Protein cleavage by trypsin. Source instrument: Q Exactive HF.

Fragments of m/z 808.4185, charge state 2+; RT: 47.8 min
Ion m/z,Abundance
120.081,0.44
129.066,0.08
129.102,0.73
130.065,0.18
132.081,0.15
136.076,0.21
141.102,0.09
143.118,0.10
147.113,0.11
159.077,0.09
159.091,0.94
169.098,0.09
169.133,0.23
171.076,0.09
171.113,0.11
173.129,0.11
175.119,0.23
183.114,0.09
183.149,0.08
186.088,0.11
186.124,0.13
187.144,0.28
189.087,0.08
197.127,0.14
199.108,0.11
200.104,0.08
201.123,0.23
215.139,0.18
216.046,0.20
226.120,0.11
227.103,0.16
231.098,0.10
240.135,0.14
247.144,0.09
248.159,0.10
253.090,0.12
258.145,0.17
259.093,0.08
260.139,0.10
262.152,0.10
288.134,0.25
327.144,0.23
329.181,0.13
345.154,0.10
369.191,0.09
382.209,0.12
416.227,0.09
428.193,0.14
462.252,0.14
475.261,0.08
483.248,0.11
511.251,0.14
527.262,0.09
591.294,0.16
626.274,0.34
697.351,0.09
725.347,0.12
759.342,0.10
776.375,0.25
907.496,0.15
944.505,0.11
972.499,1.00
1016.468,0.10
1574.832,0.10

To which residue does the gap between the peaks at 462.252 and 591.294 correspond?
Peak-to-peak difference 129.042; matches glutamate (E), residue mass 129.043.

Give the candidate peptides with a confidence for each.
VTWTGVPVGQEDVTK [0.99]

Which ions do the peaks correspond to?
mz,ion
147.113,y1
248.159,y2
462.252,y4
591.294,y5
776.375,y7
972.499,y9
201.123,b2
129.102,y1-H2O
759.342,y7-NH3
183.114,b2-H2O
369.191,b3-H2O
527.262,b5-H2O
173.129,a2
240.135,internal TGV-H2O
258.145,internal TGV
327.144,internal WTG-H2O
345.154,internal WTG
382.209,internal PVGQ
511.251,internal PVGQE
626.274,internal PVGQED
159.091,imm(W)

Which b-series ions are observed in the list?
b2.

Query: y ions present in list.
y1, y2, y4, y5, y7 and y9.

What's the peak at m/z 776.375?
You are looking at y7 at m/z 776.375, which corresponds to the last 7 residues (GQEDVTK), charge 1+.